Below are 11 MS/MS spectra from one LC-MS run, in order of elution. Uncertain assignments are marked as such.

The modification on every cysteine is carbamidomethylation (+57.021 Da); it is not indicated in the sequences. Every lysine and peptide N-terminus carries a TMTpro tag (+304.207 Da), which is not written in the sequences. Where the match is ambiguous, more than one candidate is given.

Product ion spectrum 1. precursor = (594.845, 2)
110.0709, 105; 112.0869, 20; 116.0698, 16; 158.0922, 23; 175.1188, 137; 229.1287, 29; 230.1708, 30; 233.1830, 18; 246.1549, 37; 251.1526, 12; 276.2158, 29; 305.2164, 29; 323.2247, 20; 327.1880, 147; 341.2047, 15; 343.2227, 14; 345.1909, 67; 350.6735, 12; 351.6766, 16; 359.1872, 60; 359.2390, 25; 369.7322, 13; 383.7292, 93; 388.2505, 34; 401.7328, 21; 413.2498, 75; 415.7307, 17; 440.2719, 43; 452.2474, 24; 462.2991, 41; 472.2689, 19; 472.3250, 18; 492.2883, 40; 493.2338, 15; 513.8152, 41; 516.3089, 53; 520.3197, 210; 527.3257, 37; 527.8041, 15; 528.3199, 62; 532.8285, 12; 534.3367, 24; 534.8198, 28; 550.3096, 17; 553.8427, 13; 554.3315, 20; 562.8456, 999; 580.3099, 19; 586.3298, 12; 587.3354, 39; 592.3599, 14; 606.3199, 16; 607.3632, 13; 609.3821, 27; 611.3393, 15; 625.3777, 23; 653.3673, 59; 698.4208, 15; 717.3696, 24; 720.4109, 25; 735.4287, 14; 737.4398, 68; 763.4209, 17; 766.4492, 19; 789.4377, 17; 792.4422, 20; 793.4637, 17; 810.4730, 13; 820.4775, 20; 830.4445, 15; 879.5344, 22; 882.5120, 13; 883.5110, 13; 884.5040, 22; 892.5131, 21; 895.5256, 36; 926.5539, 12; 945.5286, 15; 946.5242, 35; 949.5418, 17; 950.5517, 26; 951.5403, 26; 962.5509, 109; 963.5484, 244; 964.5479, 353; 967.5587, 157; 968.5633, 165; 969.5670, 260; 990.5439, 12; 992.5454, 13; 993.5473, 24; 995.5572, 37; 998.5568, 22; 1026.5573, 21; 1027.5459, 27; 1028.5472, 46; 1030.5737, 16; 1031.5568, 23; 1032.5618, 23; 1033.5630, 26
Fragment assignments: 175.1188 y1 +R | 246.1549 y2 +A | 359.2390 y3 +I | 472.3250 y4 +L | 609.3821 y5 +H | 737.4398 y6 +Q | 452.2474 b1 +M[+15.9949] | 580.3099 b2 +Q | 717.3696 b3 +H | 830.4445 b4 +L | 415.7307 b4++ | 472.2689 b5++ +I | 158.0922 y1-NH3 | 229.1287 y2-NH3 | 592.3599 y5-NH3 | 720.4109 y6-NH3 | 516.3089 b2-CH4SO | 653.3673 b3-CH4SO | 766.4492 b4-CH4SO | 879.5344 b5-CH4SO | 562.8456 prec-CH4SO++ | 586.3298 prec-NH3++ | 110.0709 imm. H | 112.0869 imm. R-NH3 | 305.2164 whole tag
Sequence: M[+15.9949]QHLIAR
Estimated probability: 0.90

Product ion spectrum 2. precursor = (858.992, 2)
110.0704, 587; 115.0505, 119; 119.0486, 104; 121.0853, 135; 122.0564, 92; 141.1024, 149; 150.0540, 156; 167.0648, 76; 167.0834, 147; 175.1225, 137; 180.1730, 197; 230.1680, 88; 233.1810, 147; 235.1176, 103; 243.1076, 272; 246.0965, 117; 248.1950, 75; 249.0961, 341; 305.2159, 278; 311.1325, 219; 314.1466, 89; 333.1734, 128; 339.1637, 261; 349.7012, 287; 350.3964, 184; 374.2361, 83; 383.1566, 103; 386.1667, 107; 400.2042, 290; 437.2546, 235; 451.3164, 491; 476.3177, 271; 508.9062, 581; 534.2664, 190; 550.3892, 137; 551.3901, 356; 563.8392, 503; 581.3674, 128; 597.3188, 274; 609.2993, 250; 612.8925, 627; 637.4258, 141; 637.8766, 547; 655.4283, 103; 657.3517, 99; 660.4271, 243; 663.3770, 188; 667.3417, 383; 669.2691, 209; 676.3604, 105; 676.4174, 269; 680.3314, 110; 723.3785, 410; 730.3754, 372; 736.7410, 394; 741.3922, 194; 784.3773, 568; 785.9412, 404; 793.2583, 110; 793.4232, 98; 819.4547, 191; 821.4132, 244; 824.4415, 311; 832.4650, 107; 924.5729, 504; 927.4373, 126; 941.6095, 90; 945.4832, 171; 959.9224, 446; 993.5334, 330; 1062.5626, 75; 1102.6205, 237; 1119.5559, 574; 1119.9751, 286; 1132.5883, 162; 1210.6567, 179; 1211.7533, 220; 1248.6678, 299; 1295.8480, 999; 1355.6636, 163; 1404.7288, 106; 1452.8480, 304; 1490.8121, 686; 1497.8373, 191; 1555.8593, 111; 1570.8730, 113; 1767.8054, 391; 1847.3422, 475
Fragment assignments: 451.3164 y1 +K | 550.3892 y2 +V | 637.4258 y3 +S | 924.5729 y6 +TVS | 609.2993 b3 +CSG | 680.3314 b4 +A | 793.4232 b5 +L | 993.5334 b7 +TV | 534.2664 b2-H2O | 1062.5626 b8-H2O | 1248.6678 b10-H2O | 437.2546 a1 | 305.2159 whole tag
Sequence: CSGALTVSSVK
Estimated probability: 0.85
Alternatives: something unlisted (0.15)

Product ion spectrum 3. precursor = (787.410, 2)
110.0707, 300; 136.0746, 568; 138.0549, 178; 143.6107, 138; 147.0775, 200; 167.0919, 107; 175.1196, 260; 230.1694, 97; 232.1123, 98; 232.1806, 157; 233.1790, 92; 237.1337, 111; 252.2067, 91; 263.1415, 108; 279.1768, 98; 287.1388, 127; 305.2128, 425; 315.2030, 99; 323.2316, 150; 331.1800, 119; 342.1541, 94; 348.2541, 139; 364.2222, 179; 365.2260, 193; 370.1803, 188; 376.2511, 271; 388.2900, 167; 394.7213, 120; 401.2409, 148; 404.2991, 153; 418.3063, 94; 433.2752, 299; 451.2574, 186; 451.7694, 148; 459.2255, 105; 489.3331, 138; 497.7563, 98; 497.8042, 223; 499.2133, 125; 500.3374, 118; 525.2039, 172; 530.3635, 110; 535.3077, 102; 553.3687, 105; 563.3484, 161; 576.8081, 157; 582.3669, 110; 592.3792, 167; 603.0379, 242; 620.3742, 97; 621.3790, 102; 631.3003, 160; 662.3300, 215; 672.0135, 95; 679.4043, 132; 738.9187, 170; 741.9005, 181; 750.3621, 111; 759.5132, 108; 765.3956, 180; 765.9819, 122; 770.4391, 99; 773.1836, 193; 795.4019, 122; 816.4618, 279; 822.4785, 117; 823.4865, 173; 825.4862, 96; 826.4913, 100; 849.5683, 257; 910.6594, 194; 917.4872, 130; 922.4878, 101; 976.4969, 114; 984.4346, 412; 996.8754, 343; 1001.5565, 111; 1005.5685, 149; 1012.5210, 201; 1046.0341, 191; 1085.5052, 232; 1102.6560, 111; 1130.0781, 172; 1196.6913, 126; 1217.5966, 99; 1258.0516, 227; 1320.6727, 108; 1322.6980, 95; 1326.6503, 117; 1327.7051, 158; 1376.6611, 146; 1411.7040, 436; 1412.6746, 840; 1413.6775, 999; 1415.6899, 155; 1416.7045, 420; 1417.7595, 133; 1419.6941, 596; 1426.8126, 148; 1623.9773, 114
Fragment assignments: 175.1196 y1 +R | 984.4346 y8 | 376.2511 b1 +A | 489.3331 b2 +I | 1005.5685 b7 | 348.2541 a1 | 136.0746 imm. Y | 305.2128 whole tag
Sequence: AITGVVCYACR
Estimated probability: 0.90

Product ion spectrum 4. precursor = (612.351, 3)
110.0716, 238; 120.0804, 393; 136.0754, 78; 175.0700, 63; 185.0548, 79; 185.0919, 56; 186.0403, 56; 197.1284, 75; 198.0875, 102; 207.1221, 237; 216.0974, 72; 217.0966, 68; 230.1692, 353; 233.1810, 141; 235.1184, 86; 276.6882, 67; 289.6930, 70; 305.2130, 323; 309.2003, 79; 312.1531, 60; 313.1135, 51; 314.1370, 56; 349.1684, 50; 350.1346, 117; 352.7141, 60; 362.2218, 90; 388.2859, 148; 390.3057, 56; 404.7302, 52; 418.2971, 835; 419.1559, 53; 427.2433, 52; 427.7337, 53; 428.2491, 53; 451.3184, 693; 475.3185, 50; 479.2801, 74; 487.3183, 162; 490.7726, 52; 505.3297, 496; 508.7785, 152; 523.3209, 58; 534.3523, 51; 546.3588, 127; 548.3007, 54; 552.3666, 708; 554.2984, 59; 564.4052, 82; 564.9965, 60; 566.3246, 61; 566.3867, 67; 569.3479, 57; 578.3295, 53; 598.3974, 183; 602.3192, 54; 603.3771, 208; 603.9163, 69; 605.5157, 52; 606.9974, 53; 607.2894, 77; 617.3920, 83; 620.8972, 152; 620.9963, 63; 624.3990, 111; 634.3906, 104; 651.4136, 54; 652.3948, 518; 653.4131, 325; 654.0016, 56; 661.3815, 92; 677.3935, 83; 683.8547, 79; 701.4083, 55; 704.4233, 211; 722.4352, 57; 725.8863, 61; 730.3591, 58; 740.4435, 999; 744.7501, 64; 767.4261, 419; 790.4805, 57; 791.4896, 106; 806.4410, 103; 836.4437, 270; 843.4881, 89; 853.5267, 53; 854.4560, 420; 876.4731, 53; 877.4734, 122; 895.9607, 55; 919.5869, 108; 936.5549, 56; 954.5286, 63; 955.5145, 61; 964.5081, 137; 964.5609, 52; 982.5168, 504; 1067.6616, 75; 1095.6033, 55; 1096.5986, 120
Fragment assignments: 451.3184 y1 +K | 552.3666 y2 +T | 276.6882 y2++ | 653.4131 y3 +T | 740.4435 y4 +S | 853.5267 y5 +I | 418.2971 b1 +I | 505.3297 b2 +S | 652.3948 b3 +F | 767.4261 b4 +D | 854.4560 b5 +S | 982.5168 b6 +Q | 1095.6033 b7 +I | 534.3523 y2-H2O | 722.4352 y4-H2O | 964.5609 y6-NH3 | 487.3183 b2-H2O | 634.3906 b3-H2O | 836.4437 b5-H2O | 964.5081 b6-H2O | 390.3057 a1 | 624.3990 a3 | 198.0875 int(SQ-H2O) | 216.0974 int(SQ) | 350.1346 int(SFD) | 120.0804 imm. F | 305.2130 whole tag
Sequence: ISFDSQISTTK
Estimated probability: 0.99

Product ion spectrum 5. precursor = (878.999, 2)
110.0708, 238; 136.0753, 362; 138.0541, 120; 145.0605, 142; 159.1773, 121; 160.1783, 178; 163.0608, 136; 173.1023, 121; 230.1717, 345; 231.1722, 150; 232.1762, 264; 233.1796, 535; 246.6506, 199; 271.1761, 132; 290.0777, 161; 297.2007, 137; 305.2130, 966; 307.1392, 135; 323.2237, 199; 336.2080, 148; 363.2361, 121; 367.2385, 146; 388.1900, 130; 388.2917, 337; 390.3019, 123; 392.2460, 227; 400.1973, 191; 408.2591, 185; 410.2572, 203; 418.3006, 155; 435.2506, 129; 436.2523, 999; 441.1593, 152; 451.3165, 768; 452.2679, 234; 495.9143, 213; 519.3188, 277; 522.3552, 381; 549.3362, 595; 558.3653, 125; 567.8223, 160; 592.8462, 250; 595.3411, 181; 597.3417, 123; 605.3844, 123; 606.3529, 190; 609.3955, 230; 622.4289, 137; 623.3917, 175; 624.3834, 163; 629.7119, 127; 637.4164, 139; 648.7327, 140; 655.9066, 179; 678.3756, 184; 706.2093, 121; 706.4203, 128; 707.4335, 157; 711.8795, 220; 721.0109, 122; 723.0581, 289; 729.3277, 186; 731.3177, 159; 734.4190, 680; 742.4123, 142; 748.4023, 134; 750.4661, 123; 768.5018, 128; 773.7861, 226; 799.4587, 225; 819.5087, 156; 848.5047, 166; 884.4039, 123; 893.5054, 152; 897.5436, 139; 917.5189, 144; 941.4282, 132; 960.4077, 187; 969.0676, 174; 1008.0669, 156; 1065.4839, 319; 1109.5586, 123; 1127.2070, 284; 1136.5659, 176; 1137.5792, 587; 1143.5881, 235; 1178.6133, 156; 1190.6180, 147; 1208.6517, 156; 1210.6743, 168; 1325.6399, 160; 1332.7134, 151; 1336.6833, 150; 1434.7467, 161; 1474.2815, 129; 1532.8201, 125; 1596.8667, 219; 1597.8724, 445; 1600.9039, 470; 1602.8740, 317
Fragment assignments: 451.3165 y1 +K | 522.3552 y2 +A | 750.4661 y4 +EV | 1208.6517 y8 | 436.2523 b1 +M | 549.3362 b2 +I | 606.3529 b3 +G | 734.4190 b4 +Q | 1136.5659 b7 +ICE | 408.2591 a1 | 706.4203 a4 | 305.2130 whole tag
Sequence: MIGQICEVAK
Estimated probability: 0.99

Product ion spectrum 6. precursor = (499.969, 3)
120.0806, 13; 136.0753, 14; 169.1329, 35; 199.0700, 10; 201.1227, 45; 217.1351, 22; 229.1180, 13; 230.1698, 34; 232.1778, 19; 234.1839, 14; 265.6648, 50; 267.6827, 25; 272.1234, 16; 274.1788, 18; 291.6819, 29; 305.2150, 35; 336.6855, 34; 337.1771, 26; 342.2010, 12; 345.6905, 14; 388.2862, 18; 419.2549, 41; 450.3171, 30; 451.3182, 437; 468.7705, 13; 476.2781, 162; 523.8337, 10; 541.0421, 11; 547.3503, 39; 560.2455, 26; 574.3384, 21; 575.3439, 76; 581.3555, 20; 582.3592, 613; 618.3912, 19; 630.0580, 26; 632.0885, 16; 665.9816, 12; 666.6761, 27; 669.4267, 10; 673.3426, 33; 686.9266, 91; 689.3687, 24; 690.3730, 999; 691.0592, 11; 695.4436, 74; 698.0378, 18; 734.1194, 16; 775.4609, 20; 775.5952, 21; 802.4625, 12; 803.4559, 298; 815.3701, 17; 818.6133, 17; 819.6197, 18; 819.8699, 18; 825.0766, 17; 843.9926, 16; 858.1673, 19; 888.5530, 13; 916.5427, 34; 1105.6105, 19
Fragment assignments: 451.3182 y1 +K | 582.3592 y2 +M | 291.6819 y2++ | 695.4436 y3 +L | 419.2549 b1 +N | 476.2781 b2 +G | 575.3439 b3 +V | 690.3730 b4 +D | 803.4559 b5 +L | 916.5427 b6 +L | 673.3426 b4-NH3 | 547.3503 a3 | 775.4609 a5 | 201.1227 int(DL-CO) | 229.1180 int(DL) | 272.1234 int(GVD) | 342.2010 int(DLL) | 305.2150 whole tag
Sequence: NGVDLLMK
Estimated probability: 0.99

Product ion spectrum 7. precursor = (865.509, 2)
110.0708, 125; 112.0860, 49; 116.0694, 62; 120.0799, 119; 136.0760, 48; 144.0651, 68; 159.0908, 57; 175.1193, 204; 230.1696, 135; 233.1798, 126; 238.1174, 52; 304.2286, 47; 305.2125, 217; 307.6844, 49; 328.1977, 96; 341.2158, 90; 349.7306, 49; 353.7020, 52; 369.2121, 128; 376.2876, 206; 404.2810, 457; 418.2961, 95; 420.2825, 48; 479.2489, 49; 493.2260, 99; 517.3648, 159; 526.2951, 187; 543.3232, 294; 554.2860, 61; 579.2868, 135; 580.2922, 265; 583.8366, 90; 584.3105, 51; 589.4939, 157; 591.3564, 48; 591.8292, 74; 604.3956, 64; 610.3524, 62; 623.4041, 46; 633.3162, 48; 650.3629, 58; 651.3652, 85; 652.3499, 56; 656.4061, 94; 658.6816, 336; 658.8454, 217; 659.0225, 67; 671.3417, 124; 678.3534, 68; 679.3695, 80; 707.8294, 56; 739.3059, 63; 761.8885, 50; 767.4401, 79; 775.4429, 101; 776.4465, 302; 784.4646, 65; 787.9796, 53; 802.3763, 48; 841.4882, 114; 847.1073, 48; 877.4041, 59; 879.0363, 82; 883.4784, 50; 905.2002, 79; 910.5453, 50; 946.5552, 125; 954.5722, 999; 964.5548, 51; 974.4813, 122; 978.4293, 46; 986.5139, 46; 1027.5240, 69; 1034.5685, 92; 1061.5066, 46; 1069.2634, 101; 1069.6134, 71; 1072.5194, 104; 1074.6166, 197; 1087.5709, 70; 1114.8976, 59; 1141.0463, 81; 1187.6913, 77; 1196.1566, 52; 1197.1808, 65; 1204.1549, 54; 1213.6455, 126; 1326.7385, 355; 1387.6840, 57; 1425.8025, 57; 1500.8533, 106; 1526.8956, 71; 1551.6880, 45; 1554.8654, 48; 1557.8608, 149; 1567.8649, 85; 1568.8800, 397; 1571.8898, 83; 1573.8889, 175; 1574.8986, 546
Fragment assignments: 175.1193 y1 +R | 543.3232 y5 | 656.4061 y6 +L | 784.4646 y7 +Q | 841.4882 y8 +G | 954.5722 y9 +L | 1069.6134 y10 +D | 1213.6455 y12 +SG | 1326.7385 y13 +L | 404.2810 b1 +V | 517.3648 b2 +L | 604.3956 b3 +S | 776.4465 b5 +GD | 946.5552 b7 +LG | 1074.6166 b8 +Q | 1187.6913 b9 +L | 328.1977 y3-NH3 | 526.2951 y5-NH3 | 767.4401 y7-NH3 | 1425.8025 b12-NH3 | 376.2876 a1 | 369.2121 int(LPTG) | 112.0860 imm. R-NH3 | 305.2125 whole tag
Sequence: VLSGDLGQLPTGIR
Estimated probability: 0.99

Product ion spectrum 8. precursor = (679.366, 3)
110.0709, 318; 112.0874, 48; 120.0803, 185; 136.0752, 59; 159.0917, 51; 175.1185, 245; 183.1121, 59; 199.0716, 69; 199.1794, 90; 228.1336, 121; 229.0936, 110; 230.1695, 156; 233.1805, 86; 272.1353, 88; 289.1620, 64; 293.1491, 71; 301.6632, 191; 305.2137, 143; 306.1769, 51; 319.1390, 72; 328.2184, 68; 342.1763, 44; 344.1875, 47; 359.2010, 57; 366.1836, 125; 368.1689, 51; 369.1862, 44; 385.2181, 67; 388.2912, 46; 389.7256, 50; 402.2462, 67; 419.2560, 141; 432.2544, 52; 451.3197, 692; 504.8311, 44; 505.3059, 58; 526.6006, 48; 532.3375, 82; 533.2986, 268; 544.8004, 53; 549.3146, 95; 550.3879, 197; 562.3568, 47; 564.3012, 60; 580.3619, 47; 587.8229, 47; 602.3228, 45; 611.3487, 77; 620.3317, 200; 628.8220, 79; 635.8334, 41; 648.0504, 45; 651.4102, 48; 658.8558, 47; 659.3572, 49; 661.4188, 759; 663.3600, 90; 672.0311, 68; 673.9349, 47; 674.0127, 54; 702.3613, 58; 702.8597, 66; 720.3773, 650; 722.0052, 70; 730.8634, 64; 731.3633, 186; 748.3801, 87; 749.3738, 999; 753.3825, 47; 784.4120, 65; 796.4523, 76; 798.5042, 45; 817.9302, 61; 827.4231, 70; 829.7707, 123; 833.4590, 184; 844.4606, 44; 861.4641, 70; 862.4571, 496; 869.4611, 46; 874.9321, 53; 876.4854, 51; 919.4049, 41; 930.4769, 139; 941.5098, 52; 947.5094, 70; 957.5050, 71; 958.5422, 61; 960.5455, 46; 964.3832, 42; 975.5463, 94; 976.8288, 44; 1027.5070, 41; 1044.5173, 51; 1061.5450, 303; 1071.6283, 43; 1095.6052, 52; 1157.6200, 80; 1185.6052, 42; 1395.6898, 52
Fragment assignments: 175.1185 y1 +R | 289.1620 y2 +N | 402.2462 y3 +I | 549.3146 y4 +F | 663.3600 y5 +N | 720.3773 y6 +G | 833.4590 y7 +L | 947.5094 y8 +N | 1061.5450 y9 +N | 587.8229 y10++ +L | 419.2560 b1 +N | 533.2986 b2 +N | 620.3317 b3 +S | 749.3738 b4 +E | 862.4571 b5 +L | 975.5463 b6 +L | 272.1353 y2-NH3 | 385.2181 y3-NH3 | 930.4769 y8-NH3 | 1044.5173 y9-NH3 | 602.3228 b3-H2O | 731.3633 b4-H2O | 1185.6052 b8-H2O | 505.3059 a2 | 228.1336 int(LN) | 229.0936 int(NN) | 319.1390 int(GNF) | 342.1763 int(LNN) | 112.0874 imm. R-NH3 | 120.0803 imm. F | 305.2137 whole tag
Sequence: NNSELLNNLGNFINR
Estimated probability: 0.99

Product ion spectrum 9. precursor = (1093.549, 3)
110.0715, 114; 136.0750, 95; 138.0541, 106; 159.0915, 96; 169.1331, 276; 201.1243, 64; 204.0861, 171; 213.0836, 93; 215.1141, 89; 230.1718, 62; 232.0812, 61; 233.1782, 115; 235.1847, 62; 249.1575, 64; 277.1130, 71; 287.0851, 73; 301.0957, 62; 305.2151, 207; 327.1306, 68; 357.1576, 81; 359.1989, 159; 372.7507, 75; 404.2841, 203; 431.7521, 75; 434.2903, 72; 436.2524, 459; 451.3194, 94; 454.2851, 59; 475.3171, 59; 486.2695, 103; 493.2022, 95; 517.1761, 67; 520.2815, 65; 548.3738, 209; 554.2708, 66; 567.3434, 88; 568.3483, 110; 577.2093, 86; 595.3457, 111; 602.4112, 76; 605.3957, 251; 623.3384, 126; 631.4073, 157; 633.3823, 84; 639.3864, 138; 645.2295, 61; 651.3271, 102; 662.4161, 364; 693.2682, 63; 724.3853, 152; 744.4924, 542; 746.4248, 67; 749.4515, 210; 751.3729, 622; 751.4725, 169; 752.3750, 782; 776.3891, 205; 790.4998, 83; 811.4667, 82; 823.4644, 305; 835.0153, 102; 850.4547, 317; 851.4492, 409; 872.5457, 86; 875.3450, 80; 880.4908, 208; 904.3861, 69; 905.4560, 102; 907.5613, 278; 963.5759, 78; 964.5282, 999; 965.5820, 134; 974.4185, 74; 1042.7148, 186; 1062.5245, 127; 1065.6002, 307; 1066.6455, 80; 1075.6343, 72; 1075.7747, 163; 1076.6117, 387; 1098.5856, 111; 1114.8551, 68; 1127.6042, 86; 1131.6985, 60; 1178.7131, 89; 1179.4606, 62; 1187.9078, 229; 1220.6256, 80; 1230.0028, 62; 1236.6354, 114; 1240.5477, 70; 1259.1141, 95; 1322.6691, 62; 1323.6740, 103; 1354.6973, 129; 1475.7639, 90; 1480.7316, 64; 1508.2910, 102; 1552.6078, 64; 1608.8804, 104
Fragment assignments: 451.3194 y1 +K | 548.3738 y2 +P | 605.3957 y3 +G | 662.4161 y4 +G | 749.4515 y5 +S | 880.4908 y6 +M | 1076.6117 y8 +PV | 1236.6354 y9 +C | 1323.6740 y10 +S | 404.2841 b1 +V | 631.4073 b3 +NL | 744.4924 b4 +I | 907.5613 b5 +Y | 1178.7131 b8 +GTI | 434.2903 y1-NH3 | 357.1576 int(CPV) | 136.0750 imm. Y | 305.2151 whole tag
Sequence: VNLIYGTISDGCTEQSCPVMSGGPK
Estimated probability: 0.99

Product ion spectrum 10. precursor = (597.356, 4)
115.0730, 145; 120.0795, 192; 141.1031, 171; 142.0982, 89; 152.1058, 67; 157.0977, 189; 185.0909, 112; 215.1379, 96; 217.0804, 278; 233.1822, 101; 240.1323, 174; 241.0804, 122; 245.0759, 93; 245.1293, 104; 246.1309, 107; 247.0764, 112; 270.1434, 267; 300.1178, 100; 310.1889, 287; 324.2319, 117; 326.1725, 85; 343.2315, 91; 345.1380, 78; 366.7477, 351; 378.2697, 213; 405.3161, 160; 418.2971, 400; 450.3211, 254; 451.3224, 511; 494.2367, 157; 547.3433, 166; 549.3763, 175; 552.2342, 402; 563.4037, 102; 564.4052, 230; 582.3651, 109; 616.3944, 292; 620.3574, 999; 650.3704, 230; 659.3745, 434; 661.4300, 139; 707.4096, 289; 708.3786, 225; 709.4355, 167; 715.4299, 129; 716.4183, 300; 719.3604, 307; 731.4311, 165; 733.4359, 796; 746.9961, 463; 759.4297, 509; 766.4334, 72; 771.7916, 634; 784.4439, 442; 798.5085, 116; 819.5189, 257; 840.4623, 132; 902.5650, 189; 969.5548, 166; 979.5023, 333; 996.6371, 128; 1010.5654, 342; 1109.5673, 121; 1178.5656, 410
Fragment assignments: 451.3224 y1 +K | 564.4052 y2 +L | 366.7477 y4++ +PA | 819.5189 y5 +S | 709.4355 y11++ | 418.2971 b1 +L | 759.4297 b4 +PED | 969.5548 b6 +PL | 616.3944 a3
Sequence: LPEDPLLSGLLDSPALK
Estimated probability: 0.90

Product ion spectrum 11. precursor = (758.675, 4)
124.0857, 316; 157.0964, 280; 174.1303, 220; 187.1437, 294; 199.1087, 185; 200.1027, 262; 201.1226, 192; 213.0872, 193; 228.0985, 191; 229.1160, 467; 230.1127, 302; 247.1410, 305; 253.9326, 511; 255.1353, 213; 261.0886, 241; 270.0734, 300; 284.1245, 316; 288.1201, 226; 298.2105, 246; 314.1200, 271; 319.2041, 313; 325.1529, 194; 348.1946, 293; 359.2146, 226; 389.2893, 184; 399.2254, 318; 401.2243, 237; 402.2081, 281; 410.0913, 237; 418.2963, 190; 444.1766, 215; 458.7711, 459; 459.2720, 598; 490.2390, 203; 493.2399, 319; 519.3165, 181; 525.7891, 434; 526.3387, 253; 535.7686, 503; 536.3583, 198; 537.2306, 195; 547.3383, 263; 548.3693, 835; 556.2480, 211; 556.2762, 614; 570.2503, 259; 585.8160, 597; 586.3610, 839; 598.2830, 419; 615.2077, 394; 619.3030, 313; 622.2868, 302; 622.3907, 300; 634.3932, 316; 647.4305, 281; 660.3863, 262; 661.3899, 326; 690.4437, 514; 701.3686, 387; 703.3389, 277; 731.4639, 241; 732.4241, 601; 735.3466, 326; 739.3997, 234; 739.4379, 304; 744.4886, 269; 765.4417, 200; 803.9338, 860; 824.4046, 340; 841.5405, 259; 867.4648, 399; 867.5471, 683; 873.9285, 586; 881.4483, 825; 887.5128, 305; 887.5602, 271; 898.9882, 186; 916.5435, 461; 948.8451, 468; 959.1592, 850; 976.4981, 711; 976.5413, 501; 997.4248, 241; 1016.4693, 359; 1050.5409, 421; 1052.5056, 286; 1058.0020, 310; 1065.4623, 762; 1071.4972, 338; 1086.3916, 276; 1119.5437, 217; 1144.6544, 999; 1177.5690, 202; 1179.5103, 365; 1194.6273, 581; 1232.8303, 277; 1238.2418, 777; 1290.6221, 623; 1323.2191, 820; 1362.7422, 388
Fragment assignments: 548.3693 y2 +PK | 661.3899 b3 +NLE | 732.4241 b4 +A | 916.5435 b6 +LA | 1144.6544 b8 +LD | 744.4886 y4-H2O
Sequence: NLEALALDLMEPEQAVDLTLPK
Estimated probability: 0.60
Alternatives: something unlisted (0.40)

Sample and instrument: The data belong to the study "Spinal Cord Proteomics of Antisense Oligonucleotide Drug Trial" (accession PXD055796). In terms of species, the sample is from Homo sapiens. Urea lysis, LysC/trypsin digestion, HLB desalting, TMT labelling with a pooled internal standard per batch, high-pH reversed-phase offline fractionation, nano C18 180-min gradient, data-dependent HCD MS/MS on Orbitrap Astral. Sample conditions: run type: fraction series; material: spinal cord tissue; extract: high-pH reversed-phase peptide fraction; fraction: 06. enzyme=trypsin. Peptides were fragmented with HCD and the spectra were recorded on Orbitrap Astral.